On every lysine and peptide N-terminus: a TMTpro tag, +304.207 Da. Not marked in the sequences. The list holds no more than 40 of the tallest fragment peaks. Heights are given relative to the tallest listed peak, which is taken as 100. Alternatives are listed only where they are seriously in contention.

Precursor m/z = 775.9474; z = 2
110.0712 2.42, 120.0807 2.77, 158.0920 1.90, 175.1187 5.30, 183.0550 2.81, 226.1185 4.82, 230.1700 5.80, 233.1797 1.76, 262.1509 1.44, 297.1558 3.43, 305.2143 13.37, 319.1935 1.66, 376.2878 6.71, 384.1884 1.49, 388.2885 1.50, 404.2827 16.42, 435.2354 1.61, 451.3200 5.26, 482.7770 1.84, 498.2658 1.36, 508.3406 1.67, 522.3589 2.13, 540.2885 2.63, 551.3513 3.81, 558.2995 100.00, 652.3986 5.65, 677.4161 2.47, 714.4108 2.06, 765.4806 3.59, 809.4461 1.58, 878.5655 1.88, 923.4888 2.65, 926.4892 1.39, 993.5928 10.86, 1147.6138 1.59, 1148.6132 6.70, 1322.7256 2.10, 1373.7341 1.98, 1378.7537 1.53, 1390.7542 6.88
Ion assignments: 175.1187 = y1 +R, 262.1509 = y2 +S, 558.2995 = y5 +PQA, 1147.6138 = y10, 404.2827 = b1 +V, 551.3513 = b2 +F, 652.3986 = b3 +T, 765.4806 = b4 +L, 878.5655 = b5 +L, 993.5928 = b6 +D, 158.0920 = y1-NH3, 540.2885 = y5-H2O, 376.2878 = a1, 226.1185 = internal PQ, 297.1558 = internal PQA, 384.1884 = internal PQAS, 120.0807 = Imm-F, 305.2143 = intact tag
Top hit: VFTLLDPQASR
Conf.: 99%
Modified residues: only the fixed ones; Mass error: +0.9 ppm; Share of listed intensity explained: 76%; Bonds covered: 8 of 10; Protein match: N-acetylmuramoyl-L-alanine amidase (Pglyrp2, Q8VCS0)

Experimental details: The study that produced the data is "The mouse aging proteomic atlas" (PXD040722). Biological source: Mus musculus. Experimental condition: strain: C57BL/6J; genotype: wild type; mixed in run: ages 6, 15, 24 and 30 months. Proteolysis was carried out with trypsin. Instrument for these spectra: Orbitrap Fusion Lumos.